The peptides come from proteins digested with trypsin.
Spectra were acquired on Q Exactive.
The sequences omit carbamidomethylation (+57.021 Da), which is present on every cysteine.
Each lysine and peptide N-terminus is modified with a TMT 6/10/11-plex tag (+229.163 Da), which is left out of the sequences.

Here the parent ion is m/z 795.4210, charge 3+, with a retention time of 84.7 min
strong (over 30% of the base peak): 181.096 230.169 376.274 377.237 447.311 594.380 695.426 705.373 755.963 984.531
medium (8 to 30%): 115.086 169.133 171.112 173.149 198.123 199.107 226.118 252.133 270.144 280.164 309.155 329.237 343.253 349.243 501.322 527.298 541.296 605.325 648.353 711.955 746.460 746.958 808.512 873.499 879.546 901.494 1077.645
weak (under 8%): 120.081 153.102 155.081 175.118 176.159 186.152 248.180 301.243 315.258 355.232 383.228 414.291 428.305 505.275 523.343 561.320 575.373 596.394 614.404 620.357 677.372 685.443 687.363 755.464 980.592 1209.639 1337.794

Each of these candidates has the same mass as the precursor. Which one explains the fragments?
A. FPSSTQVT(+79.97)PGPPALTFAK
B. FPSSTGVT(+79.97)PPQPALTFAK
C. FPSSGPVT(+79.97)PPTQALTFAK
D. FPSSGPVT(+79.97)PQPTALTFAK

Choose D, FPSSGPVT(+79.97)PQPTALTFAK. Count the b and y ions that match: 9 for A, 9 for B, 11 for C and 13 for D.

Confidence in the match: 0.90
Interpreted peaks: cleaved tag (230.17), b5 (705.37), y4 (695.43), y2 (447.31), y1 (376.27), b1 (377.24), b8-H3PO4 (984.53), y3 (594.38), internal PT-H2O (181.10), internal PQ (226.12), internal PTA-H2O (252.13), y8 (1077.65), internal PTA (270.14), a7 (873.50), b4 (648.35), y5 (808.51), a1 (349.24), b7 (901.49), y6 (879.55), internal PT (199.11), internal PQ-CO (198.12), internal PT-CO (171.11), b3 (561.32), b10-H3PO4 (1209.64), Imm-F (120.08), b5-H2O (687.36), a4 (620.36), internal PTAL (383.23), internal GP (155.08), y7 (980.59)